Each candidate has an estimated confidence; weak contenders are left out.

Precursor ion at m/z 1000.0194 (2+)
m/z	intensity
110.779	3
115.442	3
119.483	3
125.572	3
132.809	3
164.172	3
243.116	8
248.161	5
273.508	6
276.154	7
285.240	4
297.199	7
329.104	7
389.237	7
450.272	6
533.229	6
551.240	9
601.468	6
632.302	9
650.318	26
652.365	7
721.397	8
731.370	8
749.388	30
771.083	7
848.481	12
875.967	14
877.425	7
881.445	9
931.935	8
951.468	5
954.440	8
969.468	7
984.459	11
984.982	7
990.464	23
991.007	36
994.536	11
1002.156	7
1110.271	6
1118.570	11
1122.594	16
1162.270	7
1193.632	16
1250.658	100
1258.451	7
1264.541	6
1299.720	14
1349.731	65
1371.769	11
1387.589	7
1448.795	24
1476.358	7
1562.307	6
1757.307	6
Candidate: FTSSGAVVGAQISEYLLEK
Confidence in the match: almost certain
Elemental formula: C90H143N21O30
Calculated mass: 1998.0310 Da
Error: -3.4 ppm
Precursor neutral mass: 1998.024 Da
Order taken from the database: F1-T2, S3-A6, S13-L16, E18-K19
Marked peaks:
1250.658  y11
1349.731  y12
991.007  precursor-H2O^2+
749.388  b8
650.318  b7
1448.795  y13
1193.632  y10
1122.594  y9
875.967  y17^2+
1118.570  b12
994.536  y8
551.240  b6
881.445  y7
632.302  b7-H2O
731.370  b8-H2O
389.237  y3
276.154  y2
877.425  b10
533.229  b6-H2O

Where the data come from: Conditions of this sample: run type: standard. Fragmentation method: HCD. Source: synthetic peptides.